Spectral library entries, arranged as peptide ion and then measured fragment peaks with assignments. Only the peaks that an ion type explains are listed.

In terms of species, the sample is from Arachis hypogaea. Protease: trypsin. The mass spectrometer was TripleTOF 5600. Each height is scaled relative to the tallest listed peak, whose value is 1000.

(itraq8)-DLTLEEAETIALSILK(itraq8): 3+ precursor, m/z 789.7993
[564.396, 1000] [y2]
[259.091, 711] [int(EE)]
[1076.560, 638] [b7]
[420.237, 612] [b1]
[451.317, 571] [y1]
[1005.537, 499] [b6]
[634.365, 433] [b3]
[747.445, 423] [b4]
[764.514, 396] [y4]
[876.488, 321] [b5]
[877.611, 317] [y5]
[1306.676, 317] [b9]
[677.487, 284] [y3]
[533.331, 249] [b2]
[1288.652, 246] [b9-H2O]
How sure: almost certain, 99%

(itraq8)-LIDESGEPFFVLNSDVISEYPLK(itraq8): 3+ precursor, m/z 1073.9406
[1048.546, 1000] [b7]
[661.457, 356] [y3]
[451.316, 346] [y1]
[418.294, 334] [b1]
[531.382, 200] [b2]
[646.398, 199] [b3]
[1292.664, 178] [b9]
[217.135, 167] [int(PF-CO)]
[824.521, 161] [y4]
[392.199, 159] [int(PFF)]
[245.129, 156] [int(PF)]
[775.438, 151] [b4]
[1439.721, 143] [b10]
[1040.606, 143] [y6]
[919.506, 130] [b6]
[305.211, 96] [tag ion]
[1145.599, 90] [b8]
[1153.686, 73] [y7]
[564.399, 70] [y2]
[862.467, 68] [b5]
How sure: almost certain, 99%